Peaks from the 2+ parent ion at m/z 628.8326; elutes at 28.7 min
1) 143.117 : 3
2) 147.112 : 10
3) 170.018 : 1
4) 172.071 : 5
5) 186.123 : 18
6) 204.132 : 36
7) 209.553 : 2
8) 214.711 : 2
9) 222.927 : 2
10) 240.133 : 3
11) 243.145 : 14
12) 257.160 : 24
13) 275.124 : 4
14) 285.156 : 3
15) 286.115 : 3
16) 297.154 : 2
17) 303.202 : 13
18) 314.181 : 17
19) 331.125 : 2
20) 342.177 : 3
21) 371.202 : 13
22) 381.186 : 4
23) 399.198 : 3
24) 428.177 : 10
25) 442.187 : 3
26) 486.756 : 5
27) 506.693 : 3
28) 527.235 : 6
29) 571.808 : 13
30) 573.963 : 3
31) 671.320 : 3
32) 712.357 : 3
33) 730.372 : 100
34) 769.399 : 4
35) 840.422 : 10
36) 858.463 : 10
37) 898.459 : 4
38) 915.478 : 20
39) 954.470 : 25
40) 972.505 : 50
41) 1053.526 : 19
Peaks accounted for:
- y1 +K, 147.112
- y2 +G, 204.132
- y3 +V, 303.202
- y7, 730.372
- y8 +K, 858.463
- y9 +G, 915.478
- y10 +G, 972.505
- y10++, 486.756
- y12++ +GL, 571.808
- b3 +GGG, 172.071
- b4 +L, 285.156
- b5 +G, 342.177
- b6 +G, 399.198
- b10, 840.422
- b11 +N, 954.470
- b12 +V, 1053.526
- y2-H2O, 186.123
- y7-H2O, 712.357
- y9-NH3, 898.459
- b6-H2O, 381.186
- a4, 257.160
- a5, 314.181
- a6, 371.202
- internal-GGK, 243.145
- internal-SEN, 331.125
- internal-PSEN, 428.177
Shortlist:
- GGGLGGKPSENVGK, high, 99%
Monoisotopic mass: 1255.6521 Da
Mass error: -1.1 ppm
Observed mass: 1255.651 Da
Stretches of unproven order: P8-E10

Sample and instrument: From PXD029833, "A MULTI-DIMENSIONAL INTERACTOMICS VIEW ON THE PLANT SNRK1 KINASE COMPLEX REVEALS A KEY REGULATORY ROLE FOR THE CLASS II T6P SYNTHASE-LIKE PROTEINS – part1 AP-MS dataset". Sample from Arabidopsis thaliana. Proteins were proteolysed with trypsin.